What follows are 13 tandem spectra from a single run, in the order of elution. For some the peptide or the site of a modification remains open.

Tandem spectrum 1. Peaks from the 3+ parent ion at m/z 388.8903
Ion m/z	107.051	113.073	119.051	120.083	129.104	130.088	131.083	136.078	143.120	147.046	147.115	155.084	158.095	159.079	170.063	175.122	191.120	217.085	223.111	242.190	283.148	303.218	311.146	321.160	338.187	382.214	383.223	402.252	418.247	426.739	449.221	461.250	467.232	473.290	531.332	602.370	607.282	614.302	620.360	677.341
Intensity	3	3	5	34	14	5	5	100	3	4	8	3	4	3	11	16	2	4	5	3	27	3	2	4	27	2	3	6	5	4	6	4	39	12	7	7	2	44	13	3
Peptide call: QALSYALDRK
Confidence in the match: 99%
Peaks accounted for:
| m/z | ion |
|---|---|
| 136.078 | imm Y |
| 129.104 | y1-H2O |
| 147.115 | y1 |
| 602.370 | y5 |
| 531.332 | y4 |
| 130.088 | y1-NH3 |
| 418.247 | y3 |
| 426.739 | y7^2+ |
| 383.223 | y6^2+ |
| 303.218 | y2 |
| 382.214 | b4-H2O |

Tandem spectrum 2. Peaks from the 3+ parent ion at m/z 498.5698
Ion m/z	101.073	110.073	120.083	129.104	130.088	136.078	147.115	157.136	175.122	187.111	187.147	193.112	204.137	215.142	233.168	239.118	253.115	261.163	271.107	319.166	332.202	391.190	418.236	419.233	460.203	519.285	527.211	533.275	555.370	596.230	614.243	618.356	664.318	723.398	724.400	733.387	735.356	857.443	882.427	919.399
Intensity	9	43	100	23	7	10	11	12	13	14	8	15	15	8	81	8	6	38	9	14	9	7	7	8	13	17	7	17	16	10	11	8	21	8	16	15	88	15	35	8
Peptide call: HTAGC(cam)SFDVTVDGK
Confidence in the match: 99%
Peaks accounted for:
| m/z | ion |
|---|---|
| 120.083 | imm F |
| 110.073 | imm H |
| 129.104 | y1-H2O |
| 519.285 | y5 |
| 204.137 | y2 |
| 733.387 | y7 |
| 187.111 | y2-NH3 |
| 319.166 | y3 |
| 147.115 | y1 |
| 614.243 | b6 |
| 596.230 | b6-H2O |
| 239.118 | b2 |
| 618.356 | y6 |
| 130.088 | y1-NH3 |
| 527.211 | b5 |
| 418.236 | y4 |
Likely interfering peptide: IFAMNGTNK (2+, m/z 498.26): b2 261.163, b3 332.202, y4 419.233, y5 533.275, y6 664.318, b7 735.356, y8 882.427

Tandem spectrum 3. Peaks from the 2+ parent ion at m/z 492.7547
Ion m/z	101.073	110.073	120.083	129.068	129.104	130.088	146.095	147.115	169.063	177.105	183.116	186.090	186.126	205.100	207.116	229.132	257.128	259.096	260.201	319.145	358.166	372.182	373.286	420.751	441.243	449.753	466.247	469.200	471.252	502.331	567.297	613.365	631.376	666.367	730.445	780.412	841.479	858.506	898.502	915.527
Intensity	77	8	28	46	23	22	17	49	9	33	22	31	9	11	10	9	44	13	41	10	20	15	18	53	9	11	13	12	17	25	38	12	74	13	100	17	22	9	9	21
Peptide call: GFNVTYGAR
Confidence in the match: 99%
Peaks accounted for:
| m/z | ion |
|---|---|
| 567.297 | y5 |
| 177.105 | a2 |
| 120.083 | imm F |
| 780.412 | y7 |
| 466.247 | y4 |
| 666.367 | y6 |
| 205.100 | b2 |
| 319.145 | b3 |
| 229.132 | y2-NH3 |

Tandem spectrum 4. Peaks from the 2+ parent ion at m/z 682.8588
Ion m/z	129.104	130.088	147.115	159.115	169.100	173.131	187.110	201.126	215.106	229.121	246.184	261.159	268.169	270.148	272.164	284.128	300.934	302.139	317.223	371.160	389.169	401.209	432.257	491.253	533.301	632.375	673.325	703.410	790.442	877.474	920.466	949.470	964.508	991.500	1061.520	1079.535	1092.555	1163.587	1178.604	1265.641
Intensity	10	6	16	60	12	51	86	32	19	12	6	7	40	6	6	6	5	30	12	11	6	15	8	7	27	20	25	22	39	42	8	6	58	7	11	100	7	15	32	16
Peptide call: VSVDSSSAVTDAVK
Confidence in the match: 99%
Peaks accounted for:
| m/z | ion |
|---|---|
| 1079.535 | y11 |
| 187.110 | b2 |
| 159.115 | a2 |
| 964.508 | y10 |
| 877.474 | y9 |
| 268.169 | b3-H2O |
| 790.442 | y8 |
| 1178.604 | y12 |
| 302.139 | int(SVD) |
| 533.301 | y5 |
| 703.410 | y7 |
| 632.375 | y6 |
| 215.106 | int(VD) |
| 1265.641 | y13 |
| 147.115 | y1 |
| 401.209 | b4 |
| 169.100 | b2-H2O |
| 317.223 | y3 |
| 1061.520 | y11-H2O |
| 129.104 | y1-H2O |
| 130.088 | y1-NH3 |
| 246.184 | y2 |
| 284.128 | int(SVD-H2O) |
| 389.169 | int(SVDS) |
Likely interfering peptide: TVATANAMLTENK (2+, m/z 682.36): b2 201.126, y2 261.159, b3 272.164, y4 491.253, y8 920.466, y9 991.500, y10 1092.555, y11 1163.587

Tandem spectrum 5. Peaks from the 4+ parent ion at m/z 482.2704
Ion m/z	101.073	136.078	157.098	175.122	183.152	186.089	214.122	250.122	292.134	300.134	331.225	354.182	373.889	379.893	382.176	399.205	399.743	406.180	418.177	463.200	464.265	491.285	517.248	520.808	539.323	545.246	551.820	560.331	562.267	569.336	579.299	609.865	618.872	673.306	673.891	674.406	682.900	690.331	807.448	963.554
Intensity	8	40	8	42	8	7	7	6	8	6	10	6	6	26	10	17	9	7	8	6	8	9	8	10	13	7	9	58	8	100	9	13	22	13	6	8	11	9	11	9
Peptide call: VGGANYQVPIEVRPDRR
Confidence in the match: 99%
Peaks accounted for:
| m/z | ion |
|---|---|
| 569.336 | y9^2+ |
| 560.331 | y9-H2O^2+ |
| 175.122 | y1 |
| 136.078 | imm Y |
| 379.893 | y9^3+ |
| 618.872 | y10^2+ |
| 399.205 | b5 |
| 673.306 | b7-NH3 |
| 609.865 | y10-H2O^2+ |
| 682.900 | y11^2+ |
| 382.176 | b5-NH3 |
| 520.808 | y8^2+ |
| 331.225 | y2 |
| 690.331 | b7 |
| 399.743 | y6^2+ |
| 101.073 | imm Q |
| 464.265 | y7^2+ |
| 562.267 | b6 |
| 292.134 | int(YQ) |
| 157.098 | b2 |
| 186.089 | int(AN) |
| 214.122 | b3 |
| 545.246 | b6-NH3 |
| 406.180 | int(NYQ) |
| 673.891 | y11-H2O^2+ |
| 300.134 | int(GGAN) |

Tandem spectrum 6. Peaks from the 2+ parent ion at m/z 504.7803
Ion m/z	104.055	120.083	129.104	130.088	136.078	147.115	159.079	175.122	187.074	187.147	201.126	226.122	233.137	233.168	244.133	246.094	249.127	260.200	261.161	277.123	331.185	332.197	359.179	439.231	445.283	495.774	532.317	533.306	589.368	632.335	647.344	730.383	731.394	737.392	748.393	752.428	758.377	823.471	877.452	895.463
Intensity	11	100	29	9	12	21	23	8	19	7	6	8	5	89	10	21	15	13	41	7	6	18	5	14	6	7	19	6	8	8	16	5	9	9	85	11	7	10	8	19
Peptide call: LFTDSLANK
Confidence in the match: 99%
Peaks accounted for:
| m/z | ion |
|---|---|
| 120.083 | imm F |
| 233.168 | a2 |
| 748.393 | b7 |
| 261.161 | b2 |
| 129.104 | y1-H2O |
| 147.115 | y1 |
| 895.463 | y8 |
| 532.317 | y5 |
| 332.197 | y3 |
| 647.344 | y6 |
| 249.127 | int(FT) |
| 439.231 | y8-H2O^2+ |
| 244.133 | y2-NH3 |
| 130.088 | y1-NH3 |
| 877.452 | y8-H2O |
| 495.774 | p-H2O^2+ |
| 201.126 | int(SL) |
| 445.283 | y4 |
| 730.383 | b7-H2O |

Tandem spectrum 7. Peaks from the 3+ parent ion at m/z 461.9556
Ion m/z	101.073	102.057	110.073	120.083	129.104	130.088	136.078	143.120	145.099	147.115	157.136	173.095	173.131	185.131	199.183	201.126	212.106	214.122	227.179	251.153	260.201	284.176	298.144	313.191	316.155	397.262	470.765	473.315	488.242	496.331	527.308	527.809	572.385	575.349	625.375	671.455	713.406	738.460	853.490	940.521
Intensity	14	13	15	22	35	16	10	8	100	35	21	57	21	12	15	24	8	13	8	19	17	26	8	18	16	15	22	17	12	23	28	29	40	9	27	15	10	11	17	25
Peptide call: AKINAGSAVVNVLK
Confidence in the match: 90%
Peaks accounted for:
| m/z | ion |
|---|---|
| 572.385 | y5 |
| 147.115 | y1 |
| 129.104 | y1-H2O |
| 527.809 | y11-NH3^2+ |
| 527.308 | y11-H2O^2+ |
| 313.191 | int(VVN) |
| 473.315 | y4 |
| 260.201 | y2 |
| 130.088 | y1-NH3 |
| 671.455 | y6 |
| 713.406 | b8 |

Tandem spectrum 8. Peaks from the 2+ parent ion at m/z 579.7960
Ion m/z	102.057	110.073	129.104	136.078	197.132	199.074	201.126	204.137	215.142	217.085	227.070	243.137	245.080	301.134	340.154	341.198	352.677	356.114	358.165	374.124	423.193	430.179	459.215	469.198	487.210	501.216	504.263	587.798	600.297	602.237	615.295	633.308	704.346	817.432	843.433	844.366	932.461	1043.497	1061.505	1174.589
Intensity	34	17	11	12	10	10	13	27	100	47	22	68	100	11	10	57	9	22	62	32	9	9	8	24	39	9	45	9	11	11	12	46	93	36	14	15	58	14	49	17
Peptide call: TDVTYFGIDK
Confidence in the match: 60%
Peaks accounted for:
| m/z | ion |
|---|---|
| 217.085 | b2 |
| 843.433 | y7 |
| 136.078 | imm Y |
| 199.074 | b2-H2O |

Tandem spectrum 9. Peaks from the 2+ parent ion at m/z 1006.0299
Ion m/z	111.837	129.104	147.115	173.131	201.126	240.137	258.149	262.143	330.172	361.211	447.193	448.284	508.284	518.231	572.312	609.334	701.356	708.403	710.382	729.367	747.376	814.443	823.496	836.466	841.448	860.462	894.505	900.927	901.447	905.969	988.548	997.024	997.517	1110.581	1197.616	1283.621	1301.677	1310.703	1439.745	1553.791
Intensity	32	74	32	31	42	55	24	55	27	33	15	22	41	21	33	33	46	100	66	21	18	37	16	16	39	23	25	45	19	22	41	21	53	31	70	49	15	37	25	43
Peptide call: SLEKNELSSEAITTFVDK
Confidence in the match: 99%
Peaks accounted for:
| m/z | ion |
|---|---|
| 129.104 | y1-H2O |
| 1197.616 | y11 |
| 710.382 | y6 |
| 262.143 | y2 |
| 240.137 | int(EK-H2O) |
| 997.517 | p-NH3^2+ |
| 701.356 | b6 |
| 1553.791 | y14 |
| 201.126 | b2 |
| 508.284 | y4 |
| 841.448 | y15^2+ |
| 814.443 | b7 |
| 1310.703 | y12 |
| 361.211 | y3 |
| 572.312 | b5 |
| 609.334 | y5 |
| 147.115 | y1 |
| 173.131 | a2 |
| 1110.581 | y10 |
| 330.172 | b3 |
| 1439.745 | y13 |
| 894.505 | y8 |
| 258.149 | int(EK) |
| 905.969 | y16^2+ |
| 997.024 | p-H2O^2+ |
| 1301.677 | b12 |

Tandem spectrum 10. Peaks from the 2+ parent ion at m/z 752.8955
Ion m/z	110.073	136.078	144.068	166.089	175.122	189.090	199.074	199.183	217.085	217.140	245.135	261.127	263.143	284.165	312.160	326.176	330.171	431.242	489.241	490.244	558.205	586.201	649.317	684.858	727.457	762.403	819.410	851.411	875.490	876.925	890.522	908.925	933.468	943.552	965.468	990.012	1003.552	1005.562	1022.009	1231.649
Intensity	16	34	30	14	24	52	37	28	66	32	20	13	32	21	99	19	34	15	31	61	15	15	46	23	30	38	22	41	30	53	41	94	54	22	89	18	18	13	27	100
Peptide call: MLEQQLLSMGQAR
Confidence in the match: 99%
Peaks accounted for:
| m/z | ion |
|---|---|
| 649.317 | y6 |
| 762.403 | y7 |
| 217.140 | a2 |
| 875.490 | y8 |
| 175.122 | y1 |
| 245.135 | b2 |
| 1003.552 | y9 |
| 431.242 | y4 |

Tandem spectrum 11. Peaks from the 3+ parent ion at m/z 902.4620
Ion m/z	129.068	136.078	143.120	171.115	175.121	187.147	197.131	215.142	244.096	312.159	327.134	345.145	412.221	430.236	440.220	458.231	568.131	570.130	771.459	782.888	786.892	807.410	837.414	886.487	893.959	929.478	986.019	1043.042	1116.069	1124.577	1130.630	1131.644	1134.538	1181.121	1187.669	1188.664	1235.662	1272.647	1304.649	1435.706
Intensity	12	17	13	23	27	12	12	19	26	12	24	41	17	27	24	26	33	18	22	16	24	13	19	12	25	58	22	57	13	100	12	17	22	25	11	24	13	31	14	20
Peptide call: AGDTLYNIALTHYGSGNADNQQLIR
Confidence in the match: 99%
Peaks accounted for:
| m/z | ion |
|---|---|
| 1124.577 | y20^2+ |
| 929.478 | y17^2+ |
| 1043.042 | y19^2+ |
| 345.145 | b4 |
| 1272.647 | y12 |
| 430.236 | a5 |
| 175.121 | y1 |
| 458.231 | b5 |
| 244.096 | b3 |
| 1181.121 | y21^2+ |
| 893.959 | y16^2+ |
| 786.892 | y14^2+ |
| 440.220 | b5-H2O |
| 327.134 | b4-H2O |
| 771.459 | y6 |
| 986.019 | y18^2+ |
| 1435.706 | y13 |
| 215.142 | int(TL) |
| 837.414 | y15^2+ |
| 136.078 | imm Y |
| 1116.069 | y20-NH3^2+ |
| 187.147 | int(TL-CO) |
| 886.487 | y7 |
| 129.068 | b2 |
| 197.131 | int(TL-H2O) |

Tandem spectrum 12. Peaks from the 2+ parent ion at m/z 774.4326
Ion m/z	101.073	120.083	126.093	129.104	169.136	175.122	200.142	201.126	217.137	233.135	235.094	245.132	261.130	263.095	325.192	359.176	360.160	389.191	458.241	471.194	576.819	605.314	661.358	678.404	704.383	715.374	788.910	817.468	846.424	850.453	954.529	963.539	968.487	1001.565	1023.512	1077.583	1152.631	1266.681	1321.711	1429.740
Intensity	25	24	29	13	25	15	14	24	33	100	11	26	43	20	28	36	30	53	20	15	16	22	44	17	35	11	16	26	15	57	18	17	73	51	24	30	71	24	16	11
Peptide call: QVAVDLDIVVEYGK
Confidence in the match: 60%
Peaks accounted for:
| m/z | ion |
|---|---|
| 101.073 | a1 |
| 200.142 | a2 |

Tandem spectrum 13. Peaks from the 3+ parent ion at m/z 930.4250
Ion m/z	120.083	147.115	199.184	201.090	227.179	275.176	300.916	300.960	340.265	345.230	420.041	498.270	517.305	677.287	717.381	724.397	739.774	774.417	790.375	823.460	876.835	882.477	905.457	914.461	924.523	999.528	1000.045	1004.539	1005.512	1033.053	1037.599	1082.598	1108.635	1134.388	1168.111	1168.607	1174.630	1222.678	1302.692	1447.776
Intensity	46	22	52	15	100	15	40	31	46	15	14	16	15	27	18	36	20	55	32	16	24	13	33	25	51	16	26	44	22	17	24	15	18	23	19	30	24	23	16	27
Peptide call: DFEHEMDDDFNTANAITTLYDLAK
Confidence in the match: 90%
Peaks accounted for:
| m/z | ion |
|---|---|
| 924.523 | y8 |
| 120.083 | imm F |
| 876.835 | b15^2+ |
| 1037.599 | y9 |
| 1134.388 | b9 |
| 1222.678 | y11 |
| 147.115 | y1 |
| 739.774 | b12-H2O^2+ |
| 1108.635 | y10 |
| 823.460 | y7 |

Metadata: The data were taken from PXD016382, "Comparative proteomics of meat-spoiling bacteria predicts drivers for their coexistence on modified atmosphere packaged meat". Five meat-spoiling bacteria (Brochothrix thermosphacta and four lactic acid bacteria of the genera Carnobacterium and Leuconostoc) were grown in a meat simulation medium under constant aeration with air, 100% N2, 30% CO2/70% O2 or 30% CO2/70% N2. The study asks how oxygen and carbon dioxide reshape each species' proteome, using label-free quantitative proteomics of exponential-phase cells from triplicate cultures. Sample conditions: material: bacterial cells; medium: meat simulation medium; time: exponential growth phase. The digest was prepared with trypsin. Fragmentation was carried out by HCD, with Q Exactive HF-X as the instrument.